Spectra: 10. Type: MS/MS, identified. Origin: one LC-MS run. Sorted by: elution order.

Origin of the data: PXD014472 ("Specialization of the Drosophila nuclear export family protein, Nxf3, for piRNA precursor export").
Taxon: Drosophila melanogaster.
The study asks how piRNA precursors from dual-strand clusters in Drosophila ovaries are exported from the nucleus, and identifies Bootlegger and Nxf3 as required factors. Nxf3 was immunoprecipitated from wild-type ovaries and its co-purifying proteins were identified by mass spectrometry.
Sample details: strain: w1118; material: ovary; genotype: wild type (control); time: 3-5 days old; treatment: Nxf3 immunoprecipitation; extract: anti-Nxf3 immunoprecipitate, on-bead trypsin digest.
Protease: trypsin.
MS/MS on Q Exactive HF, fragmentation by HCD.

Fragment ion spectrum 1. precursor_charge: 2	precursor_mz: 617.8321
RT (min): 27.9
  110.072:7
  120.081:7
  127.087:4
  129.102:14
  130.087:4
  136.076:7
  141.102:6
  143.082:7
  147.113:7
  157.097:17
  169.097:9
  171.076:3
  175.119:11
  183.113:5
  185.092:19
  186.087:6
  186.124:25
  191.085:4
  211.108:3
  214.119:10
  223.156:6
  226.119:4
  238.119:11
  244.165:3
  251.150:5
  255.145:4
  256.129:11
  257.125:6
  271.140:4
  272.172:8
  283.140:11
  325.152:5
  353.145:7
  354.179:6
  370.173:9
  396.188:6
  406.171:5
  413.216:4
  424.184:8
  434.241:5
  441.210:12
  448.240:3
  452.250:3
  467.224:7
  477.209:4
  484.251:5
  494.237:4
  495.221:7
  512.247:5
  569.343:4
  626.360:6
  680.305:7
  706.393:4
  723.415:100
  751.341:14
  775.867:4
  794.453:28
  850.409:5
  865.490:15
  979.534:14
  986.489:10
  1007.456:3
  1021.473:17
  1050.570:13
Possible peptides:
- SPANAAPGPSLPR | 99%
Mods: none
Molecular formula: C53H87N17O17
Matched intensity: 65%
Observed mass: 1233.650 Da
Annotation:
175.12: y1
272.17: y2
569.34: y5
626.36: y6
723.42: y7
794.45: y8
865.49: y9
979.53: y10
1050.57: y11
185.09: b2
256.13: b3
370.17: b4
441.21: b5
512.25: b6
850.41: b10
255.15: y2-NH3
706.39: y7-NH3
238.12: b3-H2O
353.15: b4-NH3
424.18: b5-NH3
494.24: b6-H2O
495.22: b6-NH3
157.10: a2
413.22: a5
484.25: a6
141.10: internal PA-CO
143.08: internal AA
169.10: internal PA
186.09: internal AN
226.12: internal APG
257.13: internal ANA
283.14: internal PAN
354.18: internal PANA
452.25: internal PGPSL

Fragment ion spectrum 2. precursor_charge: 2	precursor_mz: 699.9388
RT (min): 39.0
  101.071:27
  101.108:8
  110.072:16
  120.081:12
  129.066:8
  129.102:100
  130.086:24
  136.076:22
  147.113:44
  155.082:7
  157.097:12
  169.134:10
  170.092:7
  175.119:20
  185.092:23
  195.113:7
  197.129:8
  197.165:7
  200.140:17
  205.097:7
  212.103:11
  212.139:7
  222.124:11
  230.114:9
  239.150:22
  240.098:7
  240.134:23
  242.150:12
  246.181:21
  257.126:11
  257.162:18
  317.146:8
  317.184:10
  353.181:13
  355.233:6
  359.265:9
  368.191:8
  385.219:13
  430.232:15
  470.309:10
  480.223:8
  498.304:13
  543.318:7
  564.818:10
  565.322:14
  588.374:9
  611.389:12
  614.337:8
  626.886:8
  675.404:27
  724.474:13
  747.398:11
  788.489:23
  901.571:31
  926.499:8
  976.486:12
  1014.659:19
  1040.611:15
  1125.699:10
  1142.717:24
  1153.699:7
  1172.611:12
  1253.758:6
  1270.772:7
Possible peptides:
- KQQILLSTQLVK | 99%
Mods: none
Molecular formula: C63H115N17O18
Matched intensity: 66%
Observed mass: 1397.863 Da
Annotation:
147.11: y1
246.18: y2
359.27: y3
588.37: y5
675.40: y6
788.49: y7
901.57: y8
1014.66: y9
1142.72: y10
1270.77: y11
257.16: b2
385.22: b3
498.30: b4
611.39: b5
724.47: b6
1040.61: b9
1153.70: b10
626.89: b11(2+)
129.10: y1-H2O
130.09: y1-NH3
1125.70: y10-NH3
1253.76: y11-NH3
239.15: b2-H2O
240.13: b2-NH3
368.19: b3-NH3
101.11: a1
470.31: a4
212.10: internal TQ-H2O
230.11: internal TQ
242.15: internal QI
257.13: internal QQ
317.15: internal STQ
355.23: internal QIL
430.23: internal LSTQ
101.07: Q immonium

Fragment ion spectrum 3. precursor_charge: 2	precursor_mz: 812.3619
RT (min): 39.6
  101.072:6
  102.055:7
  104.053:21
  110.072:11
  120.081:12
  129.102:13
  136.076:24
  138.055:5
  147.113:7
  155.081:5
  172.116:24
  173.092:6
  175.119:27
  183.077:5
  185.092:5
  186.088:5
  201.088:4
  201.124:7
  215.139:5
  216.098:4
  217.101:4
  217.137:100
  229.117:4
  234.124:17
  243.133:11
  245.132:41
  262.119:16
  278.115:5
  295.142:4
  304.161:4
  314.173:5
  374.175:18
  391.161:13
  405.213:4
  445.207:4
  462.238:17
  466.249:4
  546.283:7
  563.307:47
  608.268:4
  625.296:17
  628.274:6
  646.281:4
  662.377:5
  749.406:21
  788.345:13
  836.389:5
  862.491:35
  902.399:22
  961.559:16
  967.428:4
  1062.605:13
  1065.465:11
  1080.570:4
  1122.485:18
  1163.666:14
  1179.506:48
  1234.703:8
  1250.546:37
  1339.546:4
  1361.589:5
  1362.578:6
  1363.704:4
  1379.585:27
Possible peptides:
- MLEAGGYNYYGTER | 99%
Mods: none
Molecular formula: C71H102N18O24S
Matched intensity: 55%
Observed mass: 1622.709 Da
Annotation:
175.12: y1
304.16: y2
405.21: y3
625.30: y5
902.40: y7
1065.47: y8
1122.49: y9
1179.51: y10
1250.55: y11
1379.59: y12
245.13: b2
374.18: b3
445.21: b4
608.27: y5-NH3
1361.59: y12-H2O
217.14: a2
173.09: internal EA-CO
183.08: internal EA-H2O
186.09: internal AGG
201.09: internal EA
215.14: internal LE-CO
243.13: internal LE
278.12: internal YN
314.17: internal LEA
102.06: E immonium
104.05: M immonium
136.08: Y immonium

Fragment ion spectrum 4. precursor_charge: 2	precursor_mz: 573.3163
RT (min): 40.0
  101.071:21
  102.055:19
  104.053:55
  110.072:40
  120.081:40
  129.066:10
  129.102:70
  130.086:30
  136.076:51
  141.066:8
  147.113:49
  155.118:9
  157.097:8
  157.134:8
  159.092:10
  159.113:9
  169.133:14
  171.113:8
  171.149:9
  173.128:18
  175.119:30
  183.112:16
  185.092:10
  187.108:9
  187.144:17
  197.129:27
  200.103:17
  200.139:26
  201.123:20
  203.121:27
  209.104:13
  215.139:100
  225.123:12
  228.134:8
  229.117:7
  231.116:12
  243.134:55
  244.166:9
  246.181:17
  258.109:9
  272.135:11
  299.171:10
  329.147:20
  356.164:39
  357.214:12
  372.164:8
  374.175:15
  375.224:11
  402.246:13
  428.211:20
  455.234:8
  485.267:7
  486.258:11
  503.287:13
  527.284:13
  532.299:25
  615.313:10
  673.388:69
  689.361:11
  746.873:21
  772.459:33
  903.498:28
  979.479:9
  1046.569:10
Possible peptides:
- ELMVVAQEVK | 99%
Mods: none
Molecular formula: C50H88N12O16S
Matched intensity: 61%
Observed mass: 1144.618 Da
Annotation:
147.11: y1
246.18: y2
375.22: y3
503.29: y4
673.39: y6
772.46: y7
903.50: y8
243.13: b2
374.18: b3
129.10: y1-H2O
130.09: y1-NH3
357.21: y3-H2O
485.27: y4-H2O
486.26: y4-NH3
225.12: b2-H2O
356.16: b3-H2O
455.23: b4-H2O
102.06: a1
215.14: a2
171.11: internal VA
200.10: internal AQ
201.12: internal EV-CO
203.12: internal MV-CO
229.12: internal EV
231.12: internal MV
258.11: internal QE
299.17: internal VAQ
329.15: internal AQE
428.21: internal VAQE
101.07: Q immonium
104.05: M immonium

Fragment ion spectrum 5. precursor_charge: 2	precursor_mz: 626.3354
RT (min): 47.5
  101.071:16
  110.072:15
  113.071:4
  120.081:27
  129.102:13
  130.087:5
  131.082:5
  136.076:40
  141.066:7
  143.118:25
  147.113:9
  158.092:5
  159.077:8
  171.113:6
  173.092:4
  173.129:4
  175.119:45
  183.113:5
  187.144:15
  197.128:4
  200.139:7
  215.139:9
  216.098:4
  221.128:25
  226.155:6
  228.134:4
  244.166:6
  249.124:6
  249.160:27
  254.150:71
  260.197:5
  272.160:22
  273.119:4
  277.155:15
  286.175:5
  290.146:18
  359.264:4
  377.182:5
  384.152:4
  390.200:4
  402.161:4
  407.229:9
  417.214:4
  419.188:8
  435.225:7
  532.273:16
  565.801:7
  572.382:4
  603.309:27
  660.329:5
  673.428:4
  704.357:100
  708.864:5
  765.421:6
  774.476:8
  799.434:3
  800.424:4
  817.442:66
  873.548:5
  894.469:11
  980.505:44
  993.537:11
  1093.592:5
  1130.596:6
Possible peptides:
- GTLYITAIEDR | 99%
Mods: none
Molecular formula: C55H90N14O19
Matched intensity: 69%
Observed mass: 1250.656 Da
Annotation:
175.12: y1
290.15: y2
419.19: y3
532.27: y4
603.31: y5
704.36: y6
817.44: y7
980.51: y8
1093.59: y9
159.08: b2
272.16: b3
435.23: b4
158.09: y1-NH3
273.12: y2-NH3
402.16: y3-NH3
799.43: y7-H2O
141.07: b2-H2O
254.15: b3-H2O
417.21: b4-H2O
131.08: a2
244.17: a3
407.23: a4
173.09: internal TA
187.14: internal TL-CO
197.13: internal TL-H2O
215.14: internal TL
249.16: internal LY-CO
277.16: internal LY
286.18: internal ITA
136.08: Y immonium

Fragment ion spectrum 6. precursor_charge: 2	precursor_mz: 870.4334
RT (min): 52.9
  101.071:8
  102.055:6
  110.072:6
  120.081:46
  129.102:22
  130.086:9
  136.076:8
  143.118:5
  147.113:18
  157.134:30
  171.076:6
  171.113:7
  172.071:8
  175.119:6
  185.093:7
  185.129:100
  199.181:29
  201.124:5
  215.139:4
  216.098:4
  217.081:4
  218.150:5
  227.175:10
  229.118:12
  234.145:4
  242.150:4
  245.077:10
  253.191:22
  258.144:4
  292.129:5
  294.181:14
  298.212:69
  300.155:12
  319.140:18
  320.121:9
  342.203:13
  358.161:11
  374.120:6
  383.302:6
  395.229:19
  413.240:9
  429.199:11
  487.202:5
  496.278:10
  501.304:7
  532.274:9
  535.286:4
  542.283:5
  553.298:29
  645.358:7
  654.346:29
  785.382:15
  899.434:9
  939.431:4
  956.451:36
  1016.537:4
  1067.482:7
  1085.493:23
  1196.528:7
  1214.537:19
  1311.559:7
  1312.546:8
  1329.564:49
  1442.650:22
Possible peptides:
- LAIIDEEGNMTGTTFK | 99%
Mods: none
Molecular formula: C75H122N18O27S
Matched intensity: 79%
Observed mass: 1738.852 Da
Annotation:
147.11: y1
294.18: y2
395.23: y3
496.28: y4
553.30: y5
654.35: y6
785.38: y7
899.43: y8
956.45: y9
1085.49: y10
1214.54: y11
1329.56: y12
1442.65: y13
185.13: b2
298.21: b3
129.10: y1-H2O
130.09: y1-NH3
535.29: y5-H2O
939.43: y9-NH3
1067.48: y10-H2O
1196.53: y11-H2O
1311.56: y12-H2O
1312.55: y12-NH3
157.13: a2
172.07: internal GN
199.18: internal II-CO
201.12: internal ID-CO
217.08: internal DE-CO
227.18: internal II
229.12: internal ID
245.08: internal DE
342.20: internal IID
358.16: internal IDE
374.12: internal DEE
413.24: internal AIID
487.20: internal IDEE
102.06: E immonium
120.08: F immonium

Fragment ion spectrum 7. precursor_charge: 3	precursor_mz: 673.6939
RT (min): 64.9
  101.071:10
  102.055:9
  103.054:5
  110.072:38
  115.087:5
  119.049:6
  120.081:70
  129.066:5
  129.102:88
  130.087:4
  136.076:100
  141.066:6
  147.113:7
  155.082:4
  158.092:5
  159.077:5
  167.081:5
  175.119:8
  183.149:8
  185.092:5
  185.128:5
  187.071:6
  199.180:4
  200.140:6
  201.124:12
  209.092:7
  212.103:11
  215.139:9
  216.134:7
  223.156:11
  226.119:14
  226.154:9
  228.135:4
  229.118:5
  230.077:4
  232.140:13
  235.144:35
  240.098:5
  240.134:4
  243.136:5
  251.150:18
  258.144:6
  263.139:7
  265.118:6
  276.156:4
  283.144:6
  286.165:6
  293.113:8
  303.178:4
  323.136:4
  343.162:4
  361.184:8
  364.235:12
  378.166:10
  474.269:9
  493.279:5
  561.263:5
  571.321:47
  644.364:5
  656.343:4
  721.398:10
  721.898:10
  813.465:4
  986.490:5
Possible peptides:
- YVDISPGPGLHYIFALEK | 90%
Mods: none
Molecular formula: C97H143N21O26
Matched intensity: 53%
Observed mass: 2018.060 Da
Annotation:
147.11: y1
276.16: y2
644.36: y11(2+)
721.40: y13(2+)
263.14: b2
378.17: b3
129.10: y1-H2O
130.09: y1-NH3
258.14: y2-H2O
235.14: a2
212.10: internal GPG
102.06: E immonium
110.07: H immonium
120.08: F immonium
136.08: Y immonium
721.90: y13(2+)+i

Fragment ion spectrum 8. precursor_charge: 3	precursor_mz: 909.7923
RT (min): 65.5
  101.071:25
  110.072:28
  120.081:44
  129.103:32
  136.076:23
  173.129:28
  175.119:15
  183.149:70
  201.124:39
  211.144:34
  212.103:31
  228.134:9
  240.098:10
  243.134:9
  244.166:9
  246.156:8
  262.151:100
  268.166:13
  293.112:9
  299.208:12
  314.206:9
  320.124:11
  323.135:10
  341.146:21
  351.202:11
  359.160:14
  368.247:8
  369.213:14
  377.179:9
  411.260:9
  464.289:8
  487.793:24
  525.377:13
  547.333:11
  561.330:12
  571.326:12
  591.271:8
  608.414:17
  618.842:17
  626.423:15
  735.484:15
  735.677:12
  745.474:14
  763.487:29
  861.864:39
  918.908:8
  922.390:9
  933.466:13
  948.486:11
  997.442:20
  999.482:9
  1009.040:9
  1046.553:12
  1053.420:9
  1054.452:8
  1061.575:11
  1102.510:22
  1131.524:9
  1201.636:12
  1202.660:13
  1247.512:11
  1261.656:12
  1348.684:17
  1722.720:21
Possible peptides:
- SLLPLPIGTLPSYQGHMMAESEEAR | 99%
Mods: none
Molecular formula: C119H191N31O38S2
Matched intensity: 30%
Observed mass: 2726.355 Da
Annotation:
175.12: y1
246.16: y2
591.27: y5
922.39: y8
1247.51: y11
1722.72: y15
861.86: y15(2+)
997.44: y18(2+)
1102.51: y20(2+)
201.12: b2
314.21: b3
411.26: b4
173.13: a2
268.17: internal PIG
369.21: internal PIGT
101.07: Q immonium
110.07: H immonium
136.08: Y immonium
Apparently also in the isolation window: ETQLSAEIELLETDTK, 2+, precursor 910.47. Ions: y8 948.49, y9 1061.58, y11 1261.66, y12 1348.68

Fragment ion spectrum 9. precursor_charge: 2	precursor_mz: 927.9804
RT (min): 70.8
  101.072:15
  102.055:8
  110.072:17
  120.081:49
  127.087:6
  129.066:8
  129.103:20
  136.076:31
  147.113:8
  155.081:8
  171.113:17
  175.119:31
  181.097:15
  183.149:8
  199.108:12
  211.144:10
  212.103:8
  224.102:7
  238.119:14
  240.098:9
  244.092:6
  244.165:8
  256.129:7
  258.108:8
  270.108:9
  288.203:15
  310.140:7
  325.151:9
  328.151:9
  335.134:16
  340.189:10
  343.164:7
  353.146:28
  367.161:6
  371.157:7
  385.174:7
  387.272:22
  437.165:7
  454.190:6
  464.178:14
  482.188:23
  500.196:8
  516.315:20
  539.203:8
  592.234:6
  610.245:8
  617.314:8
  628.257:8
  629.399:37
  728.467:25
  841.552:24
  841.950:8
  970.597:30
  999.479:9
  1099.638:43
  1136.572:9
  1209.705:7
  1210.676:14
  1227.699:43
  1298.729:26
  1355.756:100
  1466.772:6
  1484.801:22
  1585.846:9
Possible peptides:
- DGPTEGAQEELVLEVLR | 99%
Mods: none
Molecular formula: C79H131N21O30
Matched intensity: 71%
Observed mass: 1853.946 Da
Annotation:
175.12: y1
288.20: y2
387.27: y3
516.32: y4
629.40: y5
728.47: y6
841.55: y7
970.60: y8
1099.64: y9
1227.70: y10
1298.73: y11
1355.76: y12
1484.80: y13
1585.85: y14
841.95: y15(2+)
270.11: b3
371.16: b4
500.20: b5
628.26: b7
1210.68: y10-NH3
353.15: b4-H2O
482.19: b5-H2O
610.25: b7-H2O
343.16: a4
127.09: internal GP-CO
129.07: internal GA
155.08: internal GP
171.11: internal PT-CO
181.10: internal PT-H2O
199.11: internal PT
238.12: internal GPT-H2O
240.10: internal QE-H2O
256.13: internal GPT
258.11: internal QE
310.14: internal PTE-H2O
328.15: internal PTE
385.17: internal GPTE
101.07: Q immonium
102.06: E immonium

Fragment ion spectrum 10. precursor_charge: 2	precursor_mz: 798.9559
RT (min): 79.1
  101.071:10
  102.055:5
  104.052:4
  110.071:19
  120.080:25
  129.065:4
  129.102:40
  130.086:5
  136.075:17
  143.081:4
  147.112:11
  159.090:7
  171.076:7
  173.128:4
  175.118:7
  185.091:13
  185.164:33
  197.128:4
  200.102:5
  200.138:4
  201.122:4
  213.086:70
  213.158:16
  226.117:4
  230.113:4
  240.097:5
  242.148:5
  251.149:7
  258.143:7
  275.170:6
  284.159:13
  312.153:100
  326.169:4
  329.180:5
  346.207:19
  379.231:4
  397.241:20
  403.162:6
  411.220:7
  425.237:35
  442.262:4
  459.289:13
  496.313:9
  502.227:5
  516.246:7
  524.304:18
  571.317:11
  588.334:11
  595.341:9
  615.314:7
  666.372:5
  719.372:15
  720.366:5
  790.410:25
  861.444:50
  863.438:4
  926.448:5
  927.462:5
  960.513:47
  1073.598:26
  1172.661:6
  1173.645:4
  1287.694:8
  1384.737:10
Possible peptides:
- VLPDVIVAAMEIAQK | 99%
Mods: none
Molecular formula: C72H125N17O21S
Matched intensity: 77%
Observed mass: 1595.897 Da
Annotation:
147.11: y1
275.17: y2
346.21: y3
459.29: y4
588.33: y5
719.37: y6
790.41: y7
861.44: y8
960.51: y9
1073.60: y10
1172.66: y11
1287.69: y12
1384.74: y13
213.16: b2
425.24: b4
524.30: b5
129.10: y1-H2O
130.09: y1-NH3
258.14: y2-NH3
329.18: y3-NH3
442.26: y4-NH3
185.16: a2
397.24: a4
496.31: a5
143.08: internal AA
185.09: internal PD-CO
200.10: internal AQ
213.09: internal PD
242.15: internal VAA
312.15: internal PDV
326.17: internal LPD
403.16: internal AAME
595.34: internal PDVIVA
101.07: Q immonium
102.06: E immonium
104.05: M immonium